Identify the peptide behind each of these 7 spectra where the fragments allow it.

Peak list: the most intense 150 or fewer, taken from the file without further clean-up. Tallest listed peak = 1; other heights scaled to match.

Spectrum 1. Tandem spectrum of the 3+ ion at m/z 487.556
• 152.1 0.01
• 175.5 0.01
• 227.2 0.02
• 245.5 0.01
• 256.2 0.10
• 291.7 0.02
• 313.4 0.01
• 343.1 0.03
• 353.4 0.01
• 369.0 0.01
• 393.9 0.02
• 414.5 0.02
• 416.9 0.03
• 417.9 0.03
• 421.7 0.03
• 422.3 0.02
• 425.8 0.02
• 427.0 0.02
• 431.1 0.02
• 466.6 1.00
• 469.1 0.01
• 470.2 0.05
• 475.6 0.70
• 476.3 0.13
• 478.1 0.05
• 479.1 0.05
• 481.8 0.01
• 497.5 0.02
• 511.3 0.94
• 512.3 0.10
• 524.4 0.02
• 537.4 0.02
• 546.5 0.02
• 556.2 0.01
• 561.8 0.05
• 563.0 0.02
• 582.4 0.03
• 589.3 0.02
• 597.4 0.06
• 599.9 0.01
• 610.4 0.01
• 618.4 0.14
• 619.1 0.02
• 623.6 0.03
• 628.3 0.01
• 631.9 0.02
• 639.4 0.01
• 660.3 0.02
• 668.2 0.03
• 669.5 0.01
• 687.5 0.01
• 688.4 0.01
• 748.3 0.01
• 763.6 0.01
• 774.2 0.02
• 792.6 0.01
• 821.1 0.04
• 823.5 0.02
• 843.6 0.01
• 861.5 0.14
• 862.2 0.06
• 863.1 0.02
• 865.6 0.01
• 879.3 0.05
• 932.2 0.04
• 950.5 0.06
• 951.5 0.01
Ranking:
* SNS[+79.9663]PAPASSAPAPAR (prob. 0.65)
* S[+79.9663]NSPAPASSAPAPAR (prob. 0.35)
Explained peaks, taking the likeliest candidate: y5²⁺ 256.2, y3 343.1, b10-H2O²⁺ 466.6, b10²⁺ or b11-H3PO4²⁺ 475.6, y5 511.3, y5 13C 512.3, y6 582.4, b9 879.3, b10 950.5, b10 13C 951.5

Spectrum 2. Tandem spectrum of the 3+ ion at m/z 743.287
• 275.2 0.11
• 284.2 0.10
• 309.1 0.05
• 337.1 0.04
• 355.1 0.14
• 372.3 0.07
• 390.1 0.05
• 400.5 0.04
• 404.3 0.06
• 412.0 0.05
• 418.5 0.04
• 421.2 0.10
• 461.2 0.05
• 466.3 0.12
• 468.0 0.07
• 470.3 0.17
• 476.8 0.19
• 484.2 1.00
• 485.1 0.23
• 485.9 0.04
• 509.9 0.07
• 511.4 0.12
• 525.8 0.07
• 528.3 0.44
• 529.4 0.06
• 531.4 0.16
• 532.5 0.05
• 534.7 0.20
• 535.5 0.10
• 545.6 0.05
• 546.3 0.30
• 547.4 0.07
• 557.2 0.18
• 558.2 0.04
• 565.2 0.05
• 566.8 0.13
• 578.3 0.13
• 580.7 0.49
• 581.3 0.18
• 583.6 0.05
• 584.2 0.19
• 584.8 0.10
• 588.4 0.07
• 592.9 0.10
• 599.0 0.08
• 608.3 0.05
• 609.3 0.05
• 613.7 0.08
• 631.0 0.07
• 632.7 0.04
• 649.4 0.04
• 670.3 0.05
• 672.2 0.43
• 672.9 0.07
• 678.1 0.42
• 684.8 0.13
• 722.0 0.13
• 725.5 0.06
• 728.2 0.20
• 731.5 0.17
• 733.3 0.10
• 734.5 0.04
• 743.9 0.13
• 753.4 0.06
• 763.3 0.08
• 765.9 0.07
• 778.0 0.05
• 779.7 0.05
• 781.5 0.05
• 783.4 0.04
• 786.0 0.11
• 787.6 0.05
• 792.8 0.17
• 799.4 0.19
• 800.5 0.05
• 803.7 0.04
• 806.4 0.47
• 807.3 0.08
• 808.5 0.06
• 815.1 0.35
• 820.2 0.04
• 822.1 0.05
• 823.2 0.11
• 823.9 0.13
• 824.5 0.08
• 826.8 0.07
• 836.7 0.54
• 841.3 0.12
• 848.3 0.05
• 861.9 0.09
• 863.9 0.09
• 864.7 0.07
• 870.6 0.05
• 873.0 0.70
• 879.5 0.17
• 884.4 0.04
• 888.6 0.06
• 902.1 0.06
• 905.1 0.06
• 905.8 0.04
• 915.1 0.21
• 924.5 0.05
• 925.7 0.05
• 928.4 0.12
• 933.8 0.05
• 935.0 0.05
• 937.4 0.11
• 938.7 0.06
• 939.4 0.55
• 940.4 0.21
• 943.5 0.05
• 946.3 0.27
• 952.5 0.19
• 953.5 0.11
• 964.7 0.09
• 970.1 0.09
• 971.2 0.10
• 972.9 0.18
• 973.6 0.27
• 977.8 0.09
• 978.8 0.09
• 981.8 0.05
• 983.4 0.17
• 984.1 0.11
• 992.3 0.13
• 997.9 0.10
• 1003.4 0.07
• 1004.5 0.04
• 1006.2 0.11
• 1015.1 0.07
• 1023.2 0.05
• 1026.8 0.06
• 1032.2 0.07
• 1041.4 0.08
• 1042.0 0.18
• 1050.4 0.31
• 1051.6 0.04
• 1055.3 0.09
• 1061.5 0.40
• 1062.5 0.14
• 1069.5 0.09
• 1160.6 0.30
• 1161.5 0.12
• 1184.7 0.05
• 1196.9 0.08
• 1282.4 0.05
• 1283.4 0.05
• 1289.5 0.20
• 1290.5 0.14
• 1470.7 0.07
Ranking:
* SPVAEPFAM[+15.9949]DVES[+79.9663]QSS[+79.9663]DGAK (prob. 0.65)
* SPVAEPFAM[+15.9949]DVES[+79.9663]QS[+79.9663]SDGAK (prob. 0.30)
Explained peaks, taking the likeliest candidate: y3 275.2, b3 284.2, b4 355.1, y4 390.1, y8²⁺ 470.3, b5 484.2, b5 13C 485.1, b10²⁺ 531.4, y9²⁺ 534.7, y6-H3PO4 546.3, y6-H3PO4 13C 547.4, y5 557.2, y5 13C 558.2, b11²⁺ 580.7, b6 581.3, y10²⁺ 584.2, y11-H3PO4²⁺ 592.9, b7 728.2, b14²⁺ 792.8, b8 799.4, b8 13C 800.5, b15²⁺ 836.7, y8-H3PO4 841.3, y15²⁺ 873.0, y16²⁺ 937.4, y8 939.4, y8 13C 940.4, b9 946.3, y17²⁺ 972.9, b19-H3PO4²⁺ 992.3, b18²⁺ 1006.2, b19²⁺ 1041.4, b10 1061.5, b10 13C 1062.5, y10-H3PO4 1069.5, b11 1160.6, b11 13C 1161.5, y11 1282.4, y11 13C 1283.4, b12 1289.5, b12 13C 1290.5

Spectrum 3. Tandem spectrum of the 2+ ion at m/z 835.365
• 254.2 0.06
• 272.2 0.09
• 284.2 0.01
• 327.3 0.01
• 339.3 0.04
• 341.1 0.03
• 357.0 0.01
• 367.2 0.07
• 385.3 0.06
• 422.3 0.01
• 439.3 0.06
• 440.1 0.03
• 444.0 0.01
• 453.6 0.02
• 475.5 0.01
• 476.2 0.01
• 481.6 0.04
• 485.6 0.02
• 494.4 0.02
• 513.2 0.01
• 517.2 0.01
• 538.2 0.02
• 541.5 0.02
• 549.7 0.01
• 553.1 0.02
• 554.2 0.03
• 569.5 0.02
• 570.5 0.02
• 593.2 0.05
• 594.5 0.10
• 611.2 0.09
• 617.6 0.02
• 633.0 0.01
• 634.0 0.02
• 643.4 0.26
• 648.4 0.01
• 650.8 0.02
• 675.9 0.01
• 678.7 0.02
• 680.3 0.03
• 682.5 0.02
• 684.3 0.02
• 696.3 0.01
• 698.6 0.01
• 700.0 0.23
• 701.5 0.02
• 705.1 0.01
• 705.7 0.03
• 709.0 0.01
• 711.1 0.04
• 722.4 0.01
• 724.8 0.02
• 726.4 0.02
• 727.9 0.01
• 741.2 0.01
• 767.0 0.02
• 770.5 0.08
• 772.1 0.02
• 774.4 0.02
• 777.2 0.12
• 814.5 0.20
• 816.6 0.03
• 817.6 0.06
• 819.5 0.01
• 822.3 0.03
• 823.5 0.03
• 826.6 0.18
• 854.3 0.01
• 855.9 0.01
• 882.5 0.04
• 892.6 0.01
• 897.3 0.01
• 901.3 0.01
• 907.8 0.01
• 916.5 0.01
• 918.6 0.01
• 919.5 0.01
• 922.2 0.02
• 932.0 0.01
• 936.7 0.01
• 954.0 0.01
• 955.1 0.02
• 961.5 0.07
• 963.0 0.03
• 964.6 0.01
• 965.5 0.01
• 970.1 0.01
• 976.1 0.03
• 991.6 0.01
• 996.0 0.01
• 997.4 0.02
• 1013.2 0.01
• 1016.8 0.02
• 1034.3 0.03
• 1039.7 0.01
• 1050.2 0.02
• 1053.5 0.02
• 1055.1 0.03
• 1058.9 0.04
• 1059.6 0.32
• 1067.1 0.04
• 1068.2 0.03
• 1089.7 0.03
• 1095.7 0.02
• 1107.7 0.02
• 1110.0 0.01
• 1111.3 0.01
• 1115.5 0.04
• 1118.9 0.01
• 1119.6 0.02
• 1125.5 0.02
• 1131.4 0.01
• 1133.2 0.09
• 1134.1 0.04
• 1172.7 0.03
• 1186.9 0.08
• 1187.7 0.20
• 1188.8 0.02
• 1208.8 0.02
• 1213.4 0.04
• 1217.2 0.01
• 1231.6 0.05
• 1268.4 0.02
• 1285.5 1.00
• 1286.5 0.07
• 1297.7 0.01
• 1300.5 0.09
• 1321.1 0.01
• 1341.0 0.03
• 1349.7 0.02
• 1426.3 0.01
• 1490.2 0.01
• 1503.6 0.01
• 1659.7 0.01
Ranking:
* GLTIPEPEQS[+79.9663]VS[+79.9663]PR (prob. 0.99)
Modifications: phosphorylation on S10 and phosphorylation on S12
Backbone bonds with an ion: 4 of 13
Explained peaks: b3 or y2 272.2, y3-H3PO4 341.1, b4-H2O 367.2, b4 385.3, y10-H3PO4²⁺ or y9²⁺ 594.5, b6 611.2, y10²⁺ 643.4, y11-H3PO4²⁺ 650.8, y11²⁺ 700.0, p-H2O²⁺ 826.6, y8-H3PO4 961.5, y8 1059.6, b10-NH3 1115.5, y10-H3PO4 1187.7, y10-H3PO4 13C 1188.8, b11 1231.6, y10 1285.5, y10 13C 1286.5, b12-H3PO4 or y11-H3PO4 1300.5

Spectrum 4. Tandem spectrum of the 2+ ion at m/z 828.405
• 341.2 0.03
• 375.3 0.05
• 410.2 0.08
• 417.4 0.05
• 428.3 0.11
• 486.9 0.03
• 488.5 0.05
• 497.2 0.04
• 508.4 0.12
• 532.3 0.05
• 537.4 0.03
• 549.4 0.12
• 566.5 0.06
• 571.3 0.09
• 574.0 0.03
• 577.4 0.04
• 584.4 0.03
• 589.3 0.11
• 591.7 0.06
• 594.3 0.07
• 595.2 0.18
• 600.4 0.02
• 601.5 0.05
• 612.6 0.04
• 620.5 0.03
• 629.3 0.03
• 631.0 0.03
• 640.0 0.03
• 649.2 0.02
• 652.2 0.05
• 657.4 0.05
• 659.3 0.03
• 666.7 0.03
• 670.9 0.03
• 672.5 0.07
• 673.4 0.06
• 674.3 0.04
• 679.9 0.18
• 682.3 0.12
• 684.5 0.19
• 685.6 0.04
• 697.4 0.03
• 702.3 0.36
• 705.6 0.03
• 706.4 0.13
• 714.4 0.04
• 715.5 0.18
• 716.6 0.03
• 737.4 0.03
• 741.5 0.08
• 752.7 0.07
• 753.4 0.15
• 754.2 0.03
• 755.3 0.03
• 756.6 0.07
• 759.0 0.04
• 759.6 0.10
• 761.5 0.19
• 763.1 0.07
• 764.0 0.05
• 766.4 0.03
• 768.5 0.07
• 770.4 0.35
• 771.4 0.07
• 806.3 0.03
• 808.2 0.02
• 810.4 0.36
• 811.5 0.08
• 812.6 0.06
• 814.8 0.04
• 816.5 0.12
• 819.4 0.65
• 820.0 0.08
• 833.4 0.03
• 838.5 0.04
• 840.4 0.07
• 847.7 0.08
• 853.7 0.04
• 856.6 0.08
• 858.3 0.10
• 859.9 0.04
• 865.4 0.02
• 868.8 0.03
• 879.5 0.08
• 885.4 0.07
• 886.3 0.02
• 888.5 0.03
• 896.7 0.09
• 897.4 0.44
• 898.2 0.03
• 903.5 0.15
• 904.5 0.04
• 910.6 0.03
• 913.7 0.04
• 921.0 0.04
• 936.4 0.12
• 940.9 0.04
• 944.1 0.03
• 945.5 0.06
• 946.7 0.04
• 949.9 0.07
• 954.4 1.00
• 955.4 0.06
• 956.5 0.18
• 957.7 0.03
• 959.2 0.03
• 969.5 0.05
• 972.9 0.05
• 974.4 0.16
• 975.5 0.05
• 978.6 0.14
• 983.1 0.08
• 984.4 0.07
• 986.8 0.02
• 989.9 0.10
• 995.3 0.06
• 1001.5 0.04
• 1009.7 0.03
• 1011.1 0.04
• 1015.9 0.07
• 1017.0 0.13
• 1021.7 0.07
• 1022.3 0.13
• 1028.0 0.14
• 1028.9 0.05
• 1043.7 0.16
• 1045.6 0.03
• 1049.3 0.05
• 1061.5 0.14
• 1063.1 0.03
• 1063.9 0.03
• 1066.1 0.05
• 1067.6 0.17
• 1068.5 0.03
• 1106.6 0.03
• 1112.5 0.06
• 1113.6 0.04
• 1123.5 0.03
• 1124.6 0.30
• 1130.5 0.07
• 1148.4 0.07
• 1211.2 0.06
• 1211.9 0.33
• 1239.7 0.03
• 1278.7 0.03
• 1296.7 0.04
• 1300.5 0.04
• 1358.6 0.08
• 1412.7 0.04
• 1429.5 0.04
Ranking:
* LLAFSGLGGSASSPS[+79.9663]PK (prob. 0.55)
* LLAFSGLGGSASS[+79.9663]PSPK (prob. 0.45)
Explained peaks, taking the likeliest candidate: y4-H3PO4 410.2, a4 417.4, y5-H3PO4 497.2, y4 508.4, b5 532.3, b6-H2O 571.3, y6-H3PO4 584.4, b6 589.3, y5 595.2, y14²⁺ 679.9, y6 682.3, b7-H2O 684.5, b7-H2O 13C 685.6, b7 702.3, y15²⁺ 715.5, b8-H2O 741.5, y7 753.4, b8 759.6, b9 816.5, p-H2O²⁺ 819.4, y8 840.4, b10-H2O 885.4, b10-H2O 13C 886.3, y9 897.4, y9 13C 898.2, b10 903.5, b10 13C 904.5, y10-H2O 936.4, y10 954.4, y10 13C 955.4, b11-H2O 956.5, b11-H2O 13C 957.7, y11-H3PO4 969.5, b11 974.4, b11 13C 975.5, b12-H2O 1043.7, b12 1061.5, y11 1067.6, y11 13C 1068.5, y12 1124.6, y13 1211.9, y14 1358.6

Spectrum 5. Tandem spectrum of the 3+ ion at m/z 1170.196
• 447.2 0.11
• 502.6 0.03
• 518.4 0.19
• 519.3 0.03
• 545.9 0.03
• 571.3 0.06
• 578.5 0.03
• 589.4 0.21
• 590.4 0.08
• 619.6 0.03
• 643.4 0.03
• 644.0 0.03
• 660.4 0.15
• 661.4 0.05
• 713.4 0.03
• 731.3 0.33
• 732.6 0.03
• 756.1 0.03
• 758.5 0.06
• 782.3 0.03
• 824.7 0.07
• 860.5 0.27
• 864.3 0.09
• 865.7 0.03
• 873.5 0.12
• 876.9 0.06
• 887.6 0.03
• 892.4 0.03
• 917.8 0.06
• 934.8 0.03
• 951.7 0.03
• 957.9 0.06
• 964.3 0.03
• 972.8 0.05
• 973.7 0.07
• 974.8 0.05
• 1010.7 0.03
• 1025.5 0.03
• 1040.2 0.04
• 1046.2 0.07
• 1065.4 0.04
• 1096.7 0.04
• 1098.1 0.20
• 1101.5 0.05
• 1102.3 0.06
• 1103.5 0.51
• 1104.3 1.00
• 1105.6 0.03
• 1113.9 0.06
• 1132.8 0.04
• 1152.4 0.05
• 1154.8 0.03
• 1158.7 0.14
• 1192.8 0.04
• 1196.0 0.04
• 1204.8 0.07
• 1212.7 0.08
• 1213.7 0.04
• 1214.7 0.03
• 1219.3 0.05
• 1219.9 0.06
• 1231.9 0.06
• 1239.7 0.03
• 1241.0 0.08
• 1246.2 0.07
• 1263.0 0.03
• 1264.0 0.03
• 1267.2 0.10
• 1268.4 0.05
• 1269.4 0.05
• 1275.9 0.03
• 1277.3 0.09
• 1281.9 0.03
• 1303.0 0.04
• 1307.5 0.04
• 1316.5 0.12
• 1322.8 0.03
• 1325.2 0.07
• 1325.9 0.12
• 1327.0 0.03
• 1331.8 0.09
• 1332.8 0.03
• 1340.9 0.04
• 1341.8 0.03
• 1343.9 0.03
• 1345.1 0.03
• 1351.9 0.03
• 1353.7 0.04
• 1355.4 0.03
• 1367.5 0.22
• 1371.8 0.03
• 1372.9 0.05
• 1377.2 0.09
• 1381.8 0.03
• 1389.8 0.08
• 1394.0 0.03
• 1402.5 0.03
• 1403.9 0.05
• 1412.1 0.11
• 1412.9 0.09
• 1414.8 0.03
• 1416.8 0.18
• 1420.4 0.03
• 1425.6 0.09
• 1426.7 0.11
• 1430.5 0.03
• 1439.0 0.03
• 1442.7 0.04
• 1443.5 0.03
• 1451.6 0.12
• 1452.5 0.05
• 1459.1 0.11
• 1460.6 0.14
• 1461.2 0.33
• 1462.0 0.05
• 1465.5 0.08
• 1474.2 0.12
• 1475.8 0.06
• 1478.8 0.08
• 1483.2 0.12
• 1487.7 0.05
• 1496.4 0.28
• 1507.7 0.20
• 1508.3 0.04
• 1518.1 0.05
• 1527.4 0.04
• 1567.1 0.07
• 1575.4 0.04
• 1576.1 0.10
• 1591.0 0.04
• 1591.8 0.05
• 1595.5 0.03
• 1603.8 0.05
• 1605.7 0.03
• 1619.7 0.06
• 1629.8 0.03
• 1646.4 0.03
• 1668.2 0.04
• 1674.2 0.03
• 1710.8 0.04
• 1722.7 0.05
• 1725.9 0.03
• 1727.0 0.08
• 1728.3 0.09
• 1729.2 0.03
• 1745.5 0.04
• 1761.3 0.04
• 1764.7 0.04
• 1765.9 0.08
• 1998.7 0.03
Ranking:
* EAPPT[+79.9663]PERPLAALSYASSDDEEELEAAAASGQR (prob. 0.75)
* EAPPTPERPLAALSYAS[+79.9663]SDDEEELEAAAASGQR (prob. 0.05)
* EAPPTPERPLAALSYASS[+79.9663]DDEEELEAAAASGQR (prob. 0.05)
* EAPPTPERPLAALS[+79.9663]YASSDDEEELEAAAASGQR (prob. 0.05)
Explained peaks, taking the likeliest candidate: y4 447.2, y5 518.4, y5 13C 519.3, y6 589.4, y6 13C 590.4, y7 660.4, y7 13C 661.4, y8 731.3, y9 860.5, b16-H2O²⁺ or b16-NH3²⁺ 864.3, y31³⁺ 1103.5, b12-H3PO4 1212.7, b12-H3PO4 13C 1213.7, b11 1239.7, y25-H2O²⁺ 1267.2, b24-H2O²⁺ or b24-NH3²⁺ 1316.5, b25-H3PO4²⁺ 1340.9, b25²⁺ 1389.8, b27-H3PO4²⁺ 1412.1, b26²⁺ 1425.6, b27-H2O²⁺ 1451.6, b27²⁺ 1460.6, y14 1475.8, b28²⁺ 1496.4, y17 1764.7

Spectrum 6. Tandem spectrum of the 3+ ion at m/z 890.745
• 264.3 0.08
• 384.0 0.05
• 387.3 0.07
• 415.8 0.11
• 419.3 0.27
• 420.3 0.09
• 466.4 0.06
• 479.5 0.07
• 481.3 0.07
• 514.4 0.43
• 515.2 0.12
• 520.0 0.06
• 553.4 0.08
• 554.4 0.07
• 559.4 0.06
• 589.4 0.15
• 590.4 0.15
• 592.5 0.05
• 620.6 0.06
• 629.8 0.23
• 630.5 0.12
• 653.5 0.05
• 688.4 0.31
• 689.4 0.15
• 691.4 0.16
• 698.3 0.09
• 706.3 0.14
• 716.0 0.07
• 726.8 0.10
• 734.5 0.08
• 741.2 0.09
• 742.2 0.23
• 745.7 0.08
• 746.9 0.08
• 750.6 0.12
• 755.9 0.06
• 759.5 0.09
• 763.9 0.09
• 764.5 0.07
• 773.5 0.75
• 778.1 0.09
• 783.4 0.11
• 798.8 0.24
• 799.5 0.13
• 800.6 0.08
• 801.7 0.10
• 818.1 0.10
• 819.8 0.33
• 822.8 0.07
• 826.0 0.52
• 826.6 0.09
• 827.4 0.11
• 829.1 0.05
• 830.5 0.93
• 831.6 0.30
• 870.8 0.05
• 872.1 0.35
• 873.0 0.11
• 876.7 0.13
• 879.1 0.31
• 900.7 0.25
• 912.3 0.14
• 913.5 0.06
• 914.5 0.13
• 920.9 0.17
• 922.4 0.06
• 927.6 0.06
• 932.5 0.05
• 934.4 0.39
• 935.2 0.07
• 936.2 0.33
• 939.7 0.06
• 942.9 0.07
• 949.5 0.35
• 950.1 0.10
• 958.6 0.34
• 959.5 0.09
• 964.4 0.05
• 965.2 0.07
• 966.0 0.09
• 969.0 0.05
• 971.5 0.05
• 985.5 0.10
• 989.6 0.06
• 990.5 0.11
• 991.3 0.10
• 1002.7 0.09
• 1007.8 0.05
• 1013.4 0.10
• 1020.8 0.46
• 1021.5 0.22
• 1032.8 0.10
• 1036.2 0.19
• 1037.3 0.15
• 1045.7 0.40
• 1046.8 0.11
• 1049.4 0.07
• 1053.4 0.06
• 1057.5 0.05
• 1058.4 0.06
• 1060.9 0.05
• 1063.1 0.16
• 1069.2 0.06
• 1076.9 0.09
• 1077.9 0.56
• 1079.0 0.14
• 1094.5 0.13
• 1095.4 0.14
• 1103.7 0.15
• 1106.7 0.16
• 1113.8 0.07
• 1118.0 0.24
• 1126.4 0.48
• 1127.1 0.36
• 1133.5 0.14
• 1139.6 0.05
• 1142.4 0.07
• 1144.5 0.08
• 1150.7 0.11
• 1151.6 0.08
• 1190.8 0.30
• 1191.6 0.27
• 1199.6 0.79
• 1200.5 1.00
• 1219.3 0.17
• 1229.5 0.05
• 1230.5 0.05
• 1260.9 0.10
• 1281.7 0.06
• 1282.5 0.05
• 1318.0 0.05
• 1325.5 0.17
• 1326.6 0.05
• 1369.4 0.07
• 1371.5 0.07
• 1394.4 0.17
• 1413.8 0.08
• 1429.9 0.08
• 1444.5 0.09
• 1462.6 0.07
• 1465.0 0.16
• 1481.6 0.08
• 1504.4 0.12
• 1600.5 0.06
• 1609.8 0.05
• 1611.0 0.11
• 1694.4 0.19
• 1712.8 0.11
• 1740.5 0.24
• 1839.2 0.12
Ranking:
* T[+79.9663]PSDPLLS[+79.9663]PSGLSGGVSGAGPSGLFPR (prob. 0.55)
* TPS[+79.9663]DPLLS[+79.9663]PSGLSGGVSGAGPSGLFPR (prob. 0.30)
* T[+79.9663]PSDPLLSPS[+79.9663]GLSGGVSGAGPSGLFPR (prob. 0.10)
Explained peaks, taking the likeliest candidate: y7²⁺ 387.3, y8²⁺ 415.8, y3 419.3, y3 13C 420.3, b4 481.3, y4-H2O 514.4, y5 589.4, y13-H2O²⁺ 592.5, y14²⁺ 629.8, b6 691.4, b15²⁺ 763.9, y7 773.5, y8 830.5, y8 13C 831.6, b19-H3PO4²⁺ 872.1, b20-H3PO4²⁺ 900.7, b19²⁺ 920.9, y20²⁺ 934.4, b20²⁺ 949.5, y10 958.6, y10 13C 959.5, b8 971.5, y21²⁺ 990.5, y11 1045.7, y11 13C 1046.8, b10-H3PO4 1057.5, b24-H3PO4²⁺ 1077.9, b24²⁺ 1126.4, b26-H3PO4²⁺ 1199.6, b12 1325.5, b12 13C 1326.6, b17 1712.8

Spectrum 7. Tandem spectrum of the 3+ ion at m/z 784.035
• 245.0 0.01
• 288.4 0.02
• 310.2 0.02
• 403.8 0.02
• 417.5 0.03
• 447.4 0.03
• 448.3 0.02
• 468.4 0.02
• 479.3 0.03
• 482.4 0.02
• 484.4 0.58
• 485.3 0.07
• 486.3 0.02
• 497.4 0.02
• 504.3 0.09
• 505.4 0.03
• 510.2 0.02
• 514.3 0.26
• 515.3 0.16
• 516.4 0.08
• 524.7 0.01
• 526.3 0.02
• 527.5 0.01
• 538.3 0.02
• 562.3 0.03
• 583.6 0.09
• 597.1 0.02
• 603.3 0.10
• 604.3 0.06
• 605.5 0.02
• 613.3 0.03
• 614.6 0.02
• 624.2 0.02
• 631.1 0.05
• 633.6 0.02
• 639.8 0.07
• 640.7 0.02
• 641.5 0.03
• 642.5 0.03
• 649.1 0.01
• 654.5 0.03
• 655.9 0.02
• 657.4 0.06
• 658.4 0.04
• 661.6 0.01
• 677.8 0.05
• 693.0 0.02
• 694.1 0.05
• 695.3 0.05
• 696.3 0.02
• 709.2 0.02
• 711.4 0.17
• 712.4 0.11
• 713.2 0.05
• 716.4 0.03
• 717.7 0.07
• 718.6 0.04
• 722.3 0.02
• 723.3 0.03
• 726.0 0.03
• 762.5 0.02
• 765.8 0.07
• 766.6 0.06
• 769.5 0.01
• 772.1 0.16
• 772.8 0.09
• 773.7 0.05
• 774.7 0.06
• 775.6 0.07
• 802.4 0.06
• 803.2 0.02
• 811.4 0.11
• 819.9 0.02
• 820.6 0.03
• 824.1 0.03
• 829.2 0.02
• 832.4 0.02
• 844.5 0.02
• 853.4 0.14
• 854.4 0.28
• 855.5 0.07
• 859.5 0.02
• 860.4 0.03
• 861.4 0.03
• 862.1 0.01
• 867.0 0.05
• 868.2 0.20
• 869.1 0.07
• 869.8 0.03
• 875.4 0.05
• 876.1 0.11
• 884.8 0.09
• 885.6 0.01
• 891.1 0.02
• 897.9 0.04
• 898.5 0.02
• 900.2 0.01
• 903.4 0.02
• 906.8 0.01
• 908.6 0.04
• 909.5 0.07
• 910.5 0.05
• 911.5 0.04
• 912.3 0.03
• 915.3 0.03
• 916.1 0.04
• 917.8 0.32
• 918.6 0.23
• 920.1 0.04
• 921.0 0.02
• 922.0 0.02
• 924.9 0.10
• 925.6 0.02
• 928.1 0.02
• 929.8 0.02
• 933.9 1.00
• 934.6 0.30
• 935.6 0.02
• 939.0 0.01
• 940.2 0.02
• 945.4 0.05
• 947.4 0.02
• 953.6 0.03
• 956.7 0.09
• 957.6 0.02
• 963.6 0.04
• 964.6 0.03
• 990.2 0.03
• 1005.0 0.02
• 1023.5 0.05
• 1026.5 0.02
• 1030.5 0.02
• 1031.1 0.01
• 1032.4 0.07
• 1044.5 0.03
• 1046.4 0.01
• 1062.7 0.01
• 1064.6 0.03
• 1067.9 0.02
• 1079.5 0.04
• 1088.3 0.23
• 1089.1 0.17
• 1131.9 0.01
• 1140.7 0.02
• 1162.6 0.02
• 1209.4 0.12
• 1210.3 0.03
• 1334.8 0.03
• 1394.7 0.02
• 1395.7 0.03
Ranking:
* VPLEAGS[+79.9663]SSDGEGQSSAQVPVLR (prob. 0.40)
* VPLEAGSS[+79.9663]SDGEGQSSAQVPVLR (prob. 0.30)
* VPLEAGSSS[+79.9663]DGEGQSSAQVPVLR (prob. 0.15)
Explained peaks, taking the likeliest candidate: b3 310.2, y4 484.4, y4 13C 485.3, b5 510.2, y5 583.6, y6 711.4, b7-H2O 716.4, b8-H3PO4 723.3, b17-H2O²⁺ 811.4, b18²⁺ or b19-H3PO4²⁺ 884.8, b19-H2O²⁺ 924.9, b19²⁺ 933.9, y9 or y19²⁺ 956.7, b10 1023.5, b22²⁺ 1088.3, b12 1209.4, b12 13C 1210.3, b14 1394.7

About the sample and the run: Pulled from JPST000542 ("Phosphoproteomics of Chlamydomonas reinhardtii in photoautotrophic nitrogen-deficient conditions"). The sample: organism: Chlamydomonas reinhardtii; material: cells; genotype: tar1-1 mutant; medium: photoautotrophic, nitrogen-deficient, air with 5% CO2. Proteins were cut into peptides with trypsin. These spectra were measured on LTQ Orbitrap. Expect fragment mass errors of up to 0.5 m/z.